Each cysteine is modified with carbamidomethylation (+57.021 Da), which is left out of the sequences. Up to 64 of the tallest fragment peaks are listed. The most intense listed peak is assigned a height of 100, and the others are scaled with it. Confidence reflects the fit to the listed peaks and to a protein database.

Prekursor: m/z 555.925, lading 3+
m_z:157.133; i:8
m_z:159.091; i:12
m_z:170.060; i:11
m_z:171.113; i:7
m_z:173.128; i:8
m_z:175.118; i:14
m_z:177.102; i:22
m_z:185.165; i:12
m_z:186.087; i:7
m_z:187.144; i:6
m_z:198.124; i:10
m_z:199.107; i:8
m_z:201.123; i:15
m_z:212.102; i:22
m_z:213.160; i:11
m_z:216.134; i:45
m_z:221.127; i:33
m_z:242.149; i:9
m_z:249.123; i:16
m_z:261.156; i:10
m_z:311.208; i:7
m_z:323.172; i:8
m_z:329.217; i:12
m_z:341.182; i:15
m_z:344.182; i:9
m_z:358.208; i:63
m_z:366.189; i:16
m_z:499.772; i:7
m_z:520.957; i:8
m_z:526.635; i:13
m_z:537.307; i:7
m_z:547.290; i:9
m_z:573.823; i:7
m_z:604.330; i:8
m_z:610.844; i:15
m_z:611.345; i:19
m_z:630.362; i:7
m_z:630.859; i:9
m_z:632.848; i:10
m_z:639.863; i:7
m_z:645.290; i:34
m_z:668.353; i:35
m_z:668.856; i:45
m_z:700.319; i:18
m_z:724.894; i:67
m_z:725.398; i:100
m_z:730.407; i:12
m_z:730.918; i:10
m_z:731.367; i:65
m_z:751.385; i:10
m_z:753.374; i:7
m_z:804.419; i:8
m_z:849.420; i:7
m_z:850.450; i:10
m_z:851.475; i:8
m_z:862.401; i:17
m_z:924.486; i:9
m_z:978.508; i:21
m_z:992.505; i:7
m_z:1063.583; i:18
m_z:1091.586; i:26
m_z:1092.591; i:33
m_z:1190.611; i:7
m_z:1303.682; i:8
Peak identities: 175.118 -> y1 +R, 731.367 -> y6, 366.189 -> y6 2+, 862.401 -> y7 +M, 645.290 -> y11 2+, 249.123 -> b2 +TF, 700.319 -> y12-H2O 2+, 221.127 -> a2, 159.091 -> immonium W
Rank 1: TFQPGSWMPEDSKR
Reliability: probable, 90%
Not ruled out: none
Elemental formula: C73H108N20O23S
Calculated mass: 1664.7617 Da
Explained intensity: 20%
Protein match: Mimitin, mitochondrial (Ndufaf2, G3GV17)
Position in protein: 152-165
Species: Cricetulus griseus
Stretches of unproven order: T1-F2, P4-W7, P9-K13

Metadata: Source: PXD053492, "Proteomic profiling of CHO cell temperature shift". Species sampled: Cricetulus griseus. Recorded for this sample: strain: CHO-K1 (monoclonal antibody producing); material: cells; medium: SFM-II; treatment: temperature shift to 31 °C. Proteolysis: trypsin. Instrument used: Orbitrap Eclipse. Fragmentation used: HCD.